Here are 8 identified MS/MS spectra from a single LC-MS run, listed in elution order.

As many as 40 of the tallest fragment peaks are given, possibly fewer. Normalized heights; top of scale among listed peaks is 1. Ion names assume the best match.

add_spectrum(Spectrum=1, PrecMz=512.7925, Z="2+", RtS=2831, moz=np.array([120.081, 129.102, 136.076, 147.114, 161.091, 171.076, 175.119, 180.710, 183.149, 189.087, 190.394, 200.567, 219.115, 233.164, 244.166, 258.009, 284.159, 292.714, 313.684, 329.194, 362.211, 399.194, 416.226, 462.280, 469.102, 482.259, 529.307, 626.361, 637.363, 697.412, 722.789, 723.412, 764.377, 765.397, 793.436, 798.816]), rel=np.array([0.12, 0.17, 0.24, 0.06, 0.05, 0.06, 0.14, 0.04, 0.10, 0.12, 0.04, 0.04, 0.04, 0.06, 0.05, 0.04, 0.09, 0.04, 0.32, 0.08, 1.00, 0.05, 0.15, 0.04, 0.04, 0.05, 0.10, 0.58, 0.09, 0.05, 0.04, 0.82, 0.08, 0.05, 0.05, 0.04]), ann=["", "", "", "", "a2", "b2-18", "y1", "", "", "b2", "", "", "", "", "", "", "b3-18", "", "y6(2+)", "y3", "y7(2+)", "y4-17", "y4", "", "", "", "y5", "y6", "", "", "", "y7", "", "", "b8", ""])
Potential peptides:
1. TSLPPISPGR (prob. 0.99)

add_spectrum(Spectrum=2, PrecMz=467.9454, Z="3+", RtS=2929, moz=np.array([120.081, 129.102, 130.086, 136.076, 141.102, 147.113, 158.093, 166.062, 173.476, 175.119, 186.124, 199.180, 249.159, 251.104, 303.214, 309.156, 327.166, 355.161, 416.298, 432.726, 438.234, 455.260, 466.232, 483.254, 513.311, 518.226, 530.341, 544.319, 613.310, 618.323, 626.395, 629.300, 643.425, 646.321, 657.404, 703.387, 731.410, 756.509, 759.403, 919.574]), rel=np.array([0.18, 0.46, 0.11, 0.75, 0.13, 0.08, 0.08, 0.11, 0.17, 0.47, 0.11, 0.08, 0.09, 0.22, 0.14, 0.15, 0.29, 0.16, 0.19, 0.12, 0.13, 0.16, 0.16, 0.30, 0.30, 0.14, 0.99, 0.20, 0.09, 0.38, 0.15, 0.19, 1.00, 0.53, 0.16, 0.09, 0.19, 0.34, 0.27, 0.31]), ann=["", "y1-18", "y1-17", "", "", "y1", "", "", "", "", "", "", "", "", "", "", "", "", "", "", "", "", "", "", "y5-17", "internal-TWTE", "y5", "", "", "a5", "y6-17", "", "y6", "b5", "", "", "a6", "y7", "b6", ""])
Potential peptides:
1. KTWTELLAGRVK (prob. 0.90)

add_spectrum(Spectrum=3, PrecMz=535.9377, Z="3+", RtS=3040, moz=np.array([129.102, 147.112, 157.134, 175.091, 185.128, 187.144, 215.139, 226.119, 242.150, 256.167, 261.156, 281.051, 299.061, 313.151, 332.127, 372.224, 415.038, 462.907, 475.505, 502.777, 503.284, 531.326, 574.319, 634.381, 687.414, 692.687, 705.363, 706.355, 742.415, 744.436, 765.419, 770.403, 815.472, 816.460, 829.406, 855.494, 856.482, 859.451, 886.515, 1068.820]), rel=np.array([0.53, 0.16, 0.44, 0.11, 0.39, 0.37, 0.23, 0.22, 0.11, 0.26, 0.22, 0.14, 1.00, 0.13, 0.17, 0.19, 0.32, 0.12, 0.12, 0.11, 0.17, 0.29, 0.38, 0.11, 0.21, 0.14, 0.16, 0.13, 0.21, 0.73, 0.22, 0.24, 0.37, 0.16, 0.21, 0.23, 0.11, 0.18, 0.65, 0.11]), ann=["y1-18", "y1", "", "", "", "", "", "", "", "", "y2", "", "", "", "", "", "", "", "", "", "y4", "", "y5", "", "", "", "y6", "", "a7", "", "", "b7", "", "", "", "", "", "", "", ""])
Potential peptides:
1. KLPSQSEMMAEINK (prob. 0.90)

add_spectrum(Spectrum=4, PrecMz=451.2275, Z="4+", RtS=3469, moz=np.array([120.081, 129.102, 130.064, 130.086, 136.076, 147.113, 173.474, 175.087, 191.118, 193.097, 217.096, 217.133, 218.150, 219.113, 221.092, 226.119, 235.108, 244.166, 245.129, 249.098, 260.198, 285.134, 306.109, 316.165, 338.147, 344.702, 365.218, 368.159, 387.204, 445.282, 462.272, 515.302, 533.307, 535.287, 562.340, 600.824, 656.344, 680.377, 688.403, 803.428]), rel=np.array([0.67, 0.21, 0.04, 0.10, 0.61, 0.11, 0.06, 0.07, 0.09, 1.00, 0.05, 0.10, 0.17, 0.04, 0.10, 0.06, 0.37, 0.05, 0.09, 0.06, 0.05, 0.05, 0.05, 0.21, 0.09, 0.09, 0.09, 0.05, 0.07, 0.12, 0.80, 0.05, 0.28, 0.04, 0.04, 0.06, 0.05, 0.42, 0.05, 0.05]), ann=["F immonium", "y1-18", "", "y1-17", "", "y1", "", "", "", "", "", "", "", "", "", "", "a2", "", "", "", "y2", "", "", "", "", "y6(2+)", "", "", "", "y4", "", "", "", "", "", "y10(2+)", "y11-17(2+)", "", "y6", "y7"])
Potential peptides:
1. DFNPQHFLDDKGQLK (prob. 0.90)

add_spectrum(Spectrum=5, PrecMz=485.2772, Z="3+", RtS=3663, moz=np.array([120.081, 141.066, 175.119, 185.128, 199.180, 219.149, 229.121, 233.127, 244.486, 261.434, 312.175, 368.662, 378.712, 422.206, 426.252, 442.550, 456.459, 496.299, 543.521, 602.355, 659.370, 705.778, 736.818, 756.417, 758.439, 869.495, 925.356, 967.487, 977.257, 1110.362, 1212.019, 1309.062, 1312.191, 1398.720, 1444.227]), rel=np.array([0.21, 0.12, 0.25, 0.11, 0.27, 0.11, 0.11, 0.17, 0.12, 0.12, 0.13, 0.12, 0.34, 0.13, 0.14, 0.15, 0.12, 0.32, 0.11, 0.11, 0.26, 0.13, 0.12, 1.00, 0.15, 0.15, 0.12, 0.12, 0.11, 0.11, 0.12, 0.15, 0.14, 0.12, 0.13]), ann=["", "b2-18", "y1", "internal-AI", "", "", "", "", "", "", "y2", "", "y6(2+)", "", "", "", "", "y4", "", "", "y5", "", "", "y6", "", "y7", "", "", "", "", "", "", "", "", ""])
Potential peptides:
1. GTEAIIIPYALHR (prob. 0.99)

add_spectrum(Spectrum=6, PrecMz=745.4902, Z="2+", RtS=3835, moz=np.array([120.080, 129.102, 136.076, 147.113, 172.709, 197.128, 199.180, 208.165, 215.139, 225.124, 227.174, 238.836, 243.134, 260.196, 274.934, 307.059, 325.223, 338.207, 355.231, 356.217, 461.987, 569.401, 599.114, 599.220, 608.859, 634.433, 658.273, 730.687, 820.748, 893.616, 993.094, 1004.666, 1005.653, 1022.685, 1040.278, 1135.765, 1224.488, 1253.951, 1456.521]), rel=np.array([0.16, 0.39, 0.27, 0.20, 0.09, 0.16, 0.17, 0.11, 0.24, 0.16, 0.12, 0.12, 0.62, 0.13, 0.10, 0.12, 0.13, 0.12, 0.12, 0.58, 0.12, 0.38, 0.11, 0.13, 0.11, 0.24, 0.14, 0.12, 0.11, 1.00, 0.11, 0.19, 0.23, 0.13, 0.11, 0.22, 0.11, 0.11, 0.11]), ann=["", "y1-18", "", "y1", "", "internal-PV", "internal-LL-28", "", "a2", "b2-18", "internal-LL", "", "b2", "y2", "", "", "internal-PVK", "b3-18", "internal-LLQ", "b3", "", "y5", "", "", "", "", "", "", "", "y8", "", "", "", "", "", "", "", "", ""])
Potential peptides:
1. ELLLQPVKPIVLK (prob. 0.99)

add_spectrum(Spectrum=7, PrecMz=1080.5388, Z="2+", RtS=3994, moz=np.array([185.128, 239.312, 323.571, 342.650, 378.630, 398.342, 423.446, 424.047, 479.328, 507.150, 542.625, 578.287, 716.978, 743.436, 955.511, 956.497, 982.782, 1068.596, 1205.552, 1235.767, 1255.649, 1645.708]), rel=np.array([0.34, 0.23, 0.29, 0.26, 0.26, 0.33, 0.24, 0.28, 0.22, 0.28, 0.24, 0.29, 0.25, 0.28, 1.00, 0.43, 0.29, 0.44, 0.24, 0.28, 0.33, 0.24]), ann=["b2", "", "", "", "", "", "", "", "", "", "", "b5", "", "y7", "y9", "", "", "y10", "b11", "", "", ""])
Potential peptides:
1. AIETYQEAADLPDAPTDLVK (prob. 0.90)

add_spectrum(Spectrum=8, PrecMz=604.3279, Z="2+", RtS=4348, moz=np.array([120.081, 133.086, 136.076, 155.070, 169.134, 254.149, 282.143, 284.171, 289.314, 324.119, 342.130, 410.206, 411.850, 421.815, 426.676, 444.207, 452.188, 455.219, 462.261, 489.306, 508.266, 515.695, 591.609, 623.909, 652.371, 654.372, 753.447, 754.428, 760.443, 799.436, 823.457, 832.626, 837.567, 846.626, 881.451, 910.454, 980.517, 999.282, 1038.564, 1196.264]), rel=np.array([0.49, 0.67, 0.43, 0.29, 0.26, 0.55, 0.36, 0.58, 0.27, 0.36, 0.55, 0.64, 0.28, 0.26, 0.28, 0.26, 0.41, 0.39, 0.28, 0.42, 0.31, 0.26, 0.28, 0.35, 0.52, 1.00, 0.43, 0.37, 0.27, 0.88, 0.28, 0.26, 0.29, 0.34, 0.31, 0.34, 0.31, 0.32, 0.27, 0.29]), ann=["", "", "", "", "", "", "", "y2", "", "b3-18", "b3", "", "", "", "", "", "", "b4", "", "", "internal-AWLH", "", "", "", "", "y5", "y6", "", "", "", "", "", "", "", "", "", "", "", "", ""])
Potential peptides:
1. (pyro)-QTELVAWLHK (prob. 0.90)

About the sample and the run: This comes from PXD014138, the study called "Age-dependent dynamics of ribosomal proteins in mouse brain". The specimen is from Mus musculus. The study examines how ribosomal protein composition changes with age in mouse brain tissues (cerebellum, hippocampus, cortex) compared with liver. Monosomes and polysomes were isolated at juvenile, young adult and mature adult ages and their proteins quantified by LC-MS/MS. Only one run is present, which appears to be a spectral library acquisition. Experimental condition: strain: CD-1 IGS. Protein digestion was performed with trypsin. The instrument in this experiment was Orbitrap Fusion.